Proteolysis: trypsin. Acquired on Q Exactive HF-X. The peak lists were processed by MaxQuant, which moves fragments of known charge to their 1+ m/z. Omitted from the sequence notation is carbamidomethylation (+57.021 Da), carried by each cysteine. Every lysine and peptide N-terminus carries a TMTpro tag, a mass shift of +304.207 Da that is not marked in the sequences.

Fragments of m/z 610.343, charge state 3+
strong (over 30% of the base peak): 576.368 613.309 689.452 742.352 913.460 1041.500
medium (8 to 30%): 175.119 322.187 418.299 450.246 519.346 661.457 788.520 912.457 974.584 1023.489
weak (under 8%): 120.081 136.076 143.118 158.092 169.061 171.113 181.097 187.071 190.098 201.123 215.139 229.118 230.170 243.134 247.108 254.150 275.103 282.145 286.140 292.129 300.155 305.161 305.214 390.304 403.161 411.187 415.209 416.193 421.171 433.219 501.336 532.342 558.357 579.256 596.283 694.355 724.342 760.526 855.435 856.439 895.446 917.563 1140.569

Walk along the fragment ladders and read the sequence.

The precursor is at m/z 610.343, its charge is 3+, and its neutral mass is 1828.007 Da.

Take water plus a proton (19.018) as the start and read the y series from the C-terminus:
y1 175.119: +156.101 = R
y2 322.187: +147.068 = F
y3 450.246: +128.059 = Q
y4 613.309: +163.063 = Y
y5 742.352: +129.043 = E
y6 855.435: +113.083 = L/I
y7 912.457: +57.022 = G
y8 1041.500: +129.043 = E
y9 1140.569: +99.069 = V
MH+ minus the last y ion: 688.45 = a stretch of undetermined residues

From a start of one proton (1.007), the b ions read from the N-terminal end:
b1 418.299: +417.292 = L/I with the terminal +304.21
b2 519.346: +101.047 = T
b3 576.368: +57.022 = G
b4 689.452: +113.084 = L/I
b5 788.520: +99.068 = V
b6 917.563: +129.043 = E
b7 974.584: +57.021 = G

Match = ITGLVEGLEYQFR, mass (calc.) = 1828.006 Da. The masses do not tell L from I, so that choice is not read from the ladders.

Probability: 0.99
Ion assignments: 120.08: immonium F, 136.08: immonium Y, 143.12: int(GL-CO), 158.09: y1-NH3, 169.06: int(EG-H2O), 171.11: int(GL), 175.12: y1, 187.07: int(EG), 201.12: int(VE-CO), 215.14: int(LE-CO), 229.12: int(VE), 243.13: int(LE), 282.15: int(EGL-H2O), 286.14: int(VEG), 292.13: int(YQ), 300.16: int(EGL), 305.16: y2-NH3, 305.21: whole tag, 322.19: y2, 390.30: a1, 403.16: int(EYQ-H2O), 418.30: b1, 421.17: int(EYQ), 433.22: y3-NH3, 450.25: y3, 501.34: b2-H2O, 519.35: b2, 558.36: b3-H2O, 576.37: b3, 596.28: y4-NH3, 613.31: y4, 661.46: a4, 689.45: b4, 724.34: y5-H2O, 742.35: y5, 760.53: a5, 788.52: b5, 855.44: y6, 912.46: y7, 917.56: b6, 974.58: b7, 1023.49: y8-H2O, 1041.50: y8, 1140.57: y9